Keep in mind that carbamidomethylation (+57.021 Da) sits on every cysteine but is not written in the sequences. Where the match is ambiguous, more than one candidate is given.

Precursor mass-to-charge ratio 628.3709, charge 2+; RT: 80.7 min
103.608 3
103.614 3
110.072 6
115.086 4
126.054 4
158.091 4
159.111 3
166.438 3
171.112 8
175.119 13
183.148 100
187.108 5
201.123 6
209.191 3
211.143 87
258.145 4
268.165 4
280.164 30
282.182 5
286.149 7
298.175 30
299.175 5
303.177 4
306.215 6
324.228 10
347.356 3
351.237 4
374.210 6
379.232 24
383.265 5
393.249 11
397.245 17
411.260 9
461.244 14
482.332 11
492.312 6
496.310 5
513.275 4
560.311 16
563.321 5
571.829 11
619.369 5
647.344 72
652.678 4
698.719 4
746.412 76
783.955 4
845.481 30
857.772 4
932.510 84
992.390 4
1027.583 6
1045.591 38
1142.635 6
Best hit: LPISVVSVSAQR (99%)
Modifications: none; Theoretical neutral mass: 1254.7296 Da; Mass error: -1.9 ppm; Matched intensity: 87%; Bonds covered: 11 of 11; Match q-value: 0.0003; Protein match: Ribosomal 40S subunit protein S17B (DASC09_033100, A0AAV5QN69); Protein positions: 117-128; Residues whose order the peaks leave open: none
Assignments:
158.091,y1-NH3
159.111,internal SV-CO
175.119,y1
183.148,a2
187.108,internal SV
201.123,internal IS
211.143,b2
258.145,internal VSA
280.164,internal PIS-H2O
286.149,y2-NH3
298.175,internal PIS
303.177,y2
306.215,b3-H2O
324.228,b3
374.210,y3
383.265,a4
393.249,b4-H2O
397.245,internal PISV
411.260,b4
461.244,y4
492.312,b5-H2O
496.310,internal PISVV
560.311,y5
563.321,y11-NH3^2
571.829,y11^2
619.369,p-H2O^2
647.344,y6
746.412,y7
845.481,y8
932.510,y9
1027.583,y10-H2O
1045.591,y10
1142.635,y11

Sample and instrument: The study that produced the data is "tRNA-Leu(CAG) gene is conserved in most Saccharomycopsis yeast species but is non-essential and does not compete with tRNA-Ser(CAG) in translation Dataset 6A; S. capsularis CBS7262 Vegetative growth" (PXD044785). The analysed material came from Saccharomycopsis capsularis. The study asks whether the conserved tRNA-Leu(CAG) gene in Saccharomycopsis yeasts causes CUG codons to be translated as leucine, particularly during sporulation. This dataset profiles the proteome of vegetatively grown S. capsularis CBS7262. One sample was analysed as a fractionated digest and as a whole cell lysate, to check CUG codon translation by mass spectrometry. The sample: strain: CBS7262; material: cells; time: vegetative growth, 3 days; medium: YPD agar. The peptides result from digestion with trypsin. Mass spectrometer Q Exactive, fragmentation HCD.